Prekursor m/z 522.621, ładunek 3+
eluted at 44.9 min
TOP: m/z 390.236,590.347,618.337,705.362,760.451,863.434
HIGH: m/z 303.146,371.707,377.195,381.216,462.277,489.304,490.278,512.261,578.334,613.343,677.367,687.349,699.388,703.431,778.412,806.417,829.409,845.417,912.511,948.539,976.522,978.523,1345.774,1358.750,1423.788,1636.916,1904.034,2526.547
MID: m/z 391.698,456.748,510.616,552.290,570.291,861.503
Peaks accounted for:
m/z 760.45: y8
m/z 863.43: b7
m/z 590.35: y6
m/z 618.34: b4
m/z 390.24: y4
m/z 705.36: b5
m/z 490.28: b3
m/z 1345.77: y13
m/z 703.43: y7
m/z 687.35: b5-H2O
m/z 806.42: b6
m/z 948.54: y10
m/z 845.42: b7-H2O
m/z 976.52: b8
m/z 489.30: y5
m/z 377.20: b2
m/z 462.28: a3
m/z 861.50: y9
Best candidate: [Carbamidomethyl]-YRIQSTGITVSVGK
Assignment confidence: strong
Other possibilities: -
Mods: carbamidomethylation on the N-terminus | Calculated mass: 1564.8573 Da | Bonds covered: 10 of 13 | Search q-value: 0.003 | Order not fixed by the main ion series: S11-K14

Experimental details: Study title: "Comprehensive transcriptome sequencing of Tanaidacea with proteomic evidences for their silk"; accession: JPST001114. The sample was taken from Zeuxo ezoensis. Cleavage enzyme: trypsin. Run on timsTOF Pro.